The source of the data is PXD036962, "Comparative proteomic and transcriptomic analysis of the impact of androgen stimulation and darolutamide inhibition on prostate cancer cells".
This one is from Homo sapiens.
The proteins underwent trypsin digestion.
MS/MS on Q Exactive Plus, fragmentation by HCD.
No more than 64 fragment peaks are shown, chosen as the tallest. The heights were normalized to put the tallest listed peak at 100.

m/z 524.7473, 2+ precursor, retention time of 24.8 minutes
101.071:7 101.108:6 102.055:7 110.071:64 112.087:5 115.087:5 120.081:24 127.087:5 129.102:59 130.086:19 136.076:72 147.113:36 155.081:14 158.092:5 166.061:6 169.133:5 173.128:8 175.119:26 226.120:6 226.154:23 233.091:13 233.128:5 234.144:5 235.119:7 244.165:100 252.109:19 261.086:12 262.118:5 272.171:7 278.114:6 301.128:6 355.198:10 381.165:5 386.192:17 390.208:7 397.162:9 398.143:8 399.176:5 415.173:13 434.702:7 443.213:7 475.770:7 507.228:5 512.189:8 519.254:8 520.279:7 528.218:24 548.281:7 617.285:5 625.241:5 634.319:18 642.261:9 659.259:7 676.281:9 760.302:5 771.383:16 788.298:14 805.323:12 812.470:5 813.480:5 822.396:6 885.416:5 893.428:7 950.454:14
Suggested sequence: YNHNFEPK [99%]
PTMs: none; Formula: C48H65N13O14; Theoretical neutral mass: 1047.4774 Da; Matched intensity: 74%; Bonds covered: 7 of 7; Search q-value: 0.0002; Source protein: Synaptotagmin-like protein 2 (SYTL2, Q9HCH5); Residues: 289-296; Species: Homo sapiens; Neutral mass: 1047.480 Da
Assignments:
* 101.108 = imm(K)
* 102.055 = imm(E)
* 110.071 = imm(H)
* 120.081 = imm(F)
* 129.102 = y1-H2O
* 130.086 = y1-NH3
* 136.076 = imm(Y)
* 147.113 = y1
* 226.154 = y2-H2O
* 244.165 = y2
* 252.109 = internal NH
* 261.086 = b2-NH3
* 262.118 = internal NF
* 278.114 = b2
* 355.198 = y3-H2O
* 386.192 = y6 2+
* 397.162 = b3-H2O
* 398.143 = b3-NH3
* 399.176 = internal HNF
* 415.173 = b3
* 434.702 = y7-NH3 2+
* 443.213 = y7 2+
* 512.189 = b4-NH3
* 520.279 = y4
* 528.218 = internal HNFE
* 617.285 = y5-NH3
* 634.319 = y5
* 659.259 = b5-NH3
* 676.281 = b5
* 771.383 = y6
* 788.298 = b6-NH3
* 805.323 = b6
* 885.416 = y7